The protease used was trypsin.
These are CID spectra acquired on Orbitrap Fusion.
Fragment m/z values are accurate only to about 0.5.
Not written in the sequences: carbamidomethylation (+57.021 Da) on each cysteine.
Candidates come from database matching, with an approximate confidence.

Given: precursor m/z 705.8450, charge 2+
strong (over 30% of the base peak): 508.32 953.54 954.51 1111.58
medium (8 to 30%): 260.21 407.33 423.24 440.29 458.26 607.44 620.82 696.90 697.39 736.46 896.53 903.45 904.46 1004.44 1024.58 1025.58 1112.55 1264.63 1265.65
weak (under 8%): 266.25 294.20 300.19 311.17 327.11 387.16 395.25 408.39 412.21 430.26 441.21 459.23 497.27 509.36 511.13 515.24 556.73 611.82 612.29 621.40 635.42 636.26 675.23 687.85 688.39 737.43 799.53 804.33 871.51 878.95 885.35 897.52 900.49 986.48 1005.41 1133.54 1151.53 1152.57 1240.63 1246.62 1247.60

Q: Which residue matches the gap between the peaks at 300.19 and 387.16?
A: Observed 86.97, residue mass 87.03, matched to serine (S).

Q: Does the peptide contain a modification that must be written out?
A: No modifications to list.

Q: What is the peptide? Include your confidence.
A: GLESAGCEVTFLK [high]

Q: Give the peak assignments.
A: y8 = 953.54; y8+i = 954.51; y4 = 508.32; y10 = 1111.58; precursor-18^2 = 696.90; b5 = 458.26; y11^2 = 620.82; b12 = 1264.63; b9 = 903.45; y3 = 407.33; y9 = 1024.58; y7 = 896.53; b5-18 = 440.29; y10+i = 1112.55; b10 = 1004.44; y5 = 607.44; y9+i = 1025.58; y6 = 736.46; b12+i = 1265.65; b9+i = 904.46; y2 = 260.21; y4+i = 509.36; b11 = 1151.53; b4 = 387.16; b9-18 = 885.35; y7+i = 897.52; b6 = 515.24; b3 = 300.19; b7 = 675.23; b10+i = 1005.41; b6-18 = 497.27; b10-18 = 986.48; b11+i = 1152.57; b12-18 = 1246.62; y11 = 1240.63; b5+i = 459.23; b8 = 804.33; a5 = 430.26; y6+i = 737.43; b11-18 = 1133.54; y3+i = 408.39; b12-18+i = 1247.60

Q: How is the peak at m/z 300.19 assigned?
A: That's b3 at m/z 300.19, in other words the first 3 residues (GLE), charge 1+.

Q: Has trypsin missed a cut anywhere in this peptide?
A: None present.